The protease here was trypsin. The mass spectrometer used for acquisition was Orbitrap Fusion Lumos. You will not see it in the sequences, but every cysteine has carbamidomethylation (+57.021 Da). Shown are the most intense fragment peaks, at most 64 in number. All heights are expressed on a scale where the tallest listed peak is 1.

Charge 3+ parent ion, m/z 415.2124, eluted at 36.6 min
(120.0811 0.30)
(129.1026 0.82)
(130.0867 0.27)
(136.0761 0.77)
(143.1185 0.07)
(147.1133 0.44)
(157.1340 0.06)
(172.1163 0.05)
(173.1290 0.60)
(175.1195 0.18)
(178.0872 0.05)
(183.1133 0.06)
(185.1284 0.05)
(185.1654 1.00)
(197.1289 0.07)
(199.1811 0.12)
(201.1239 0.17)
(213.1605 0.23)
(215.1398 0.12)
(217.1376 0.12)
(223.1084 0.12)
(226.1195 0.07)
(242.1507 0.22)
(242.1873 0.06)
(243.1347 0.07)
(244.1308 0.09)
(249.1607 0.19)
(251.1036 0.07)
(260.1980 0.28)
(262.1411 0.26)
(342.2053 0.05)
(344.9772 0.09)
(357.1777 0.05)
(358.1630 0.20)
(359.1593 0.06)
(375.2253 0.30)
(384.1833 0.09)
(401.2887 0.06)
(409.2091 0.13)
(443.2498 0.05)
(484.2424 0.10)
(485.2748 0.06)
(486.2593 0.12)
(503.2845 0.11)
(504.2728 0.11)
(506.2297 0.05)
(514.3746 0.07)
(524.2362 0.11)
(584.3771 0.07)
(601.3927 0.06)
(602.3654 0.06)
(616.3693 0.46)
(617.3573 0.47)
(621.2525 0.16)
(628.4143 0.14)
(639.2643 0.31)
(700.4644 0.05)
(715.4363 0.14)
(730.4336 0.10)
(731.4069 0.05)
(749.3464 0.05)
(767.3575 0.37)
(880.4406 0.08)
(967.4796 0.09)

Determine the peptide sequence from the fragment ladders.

The 3+ precursor at m/z 415.2124 corresponds to a neutral mass of 1242.615 Da.

The y-ion series, read from the C-terminus, with a start of 19.018 (water plus a proton):
y1 147.1133: +128.0955 = K
y2 262.1411: +115.0278 = D
y3 409.2091: +147.0680 = F
y4 524.2362: +115.0271 = D
y5 639.2643: +115.0281 = D
y6 767.3575: +128.0932 = K
y7 880.4406: +113.0831 = L/I
y8 967.4796: +87.0390 = S
Beyond the last y ion, up to the whole peptide (MH+): 276.14 = possibly L/I + Y

Combined: [276.14 Da]SLKDDFDK. These steps give only the mass of each gap. Leu and Ile weigh the same, so both are written L.

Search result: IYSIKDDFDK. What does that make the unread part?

IY weighs 276.147, for the gap of 276.14.
Its calculated mass is 1242.613 Da, and the precursor gives 1242.615.

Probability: 99%
Identified fragments:
120.08	imm. F
129.10	y1-H2O+
130.09	y1-NH3+
136.08	imm. Y
147.11	y1+
244.13	y2-H2O+
249.16	a2+
262.14	y2+
359.16	int(KDD)
384.18	y6++
409.21	y3+
484.24	y8++
506.23	y4-H2O+
524.24	y4+
621.25	y5-H2O+
639.26	y5+
749.35	y6-H2O+
767.36	y6+
880.44	y7+
967.48	y8+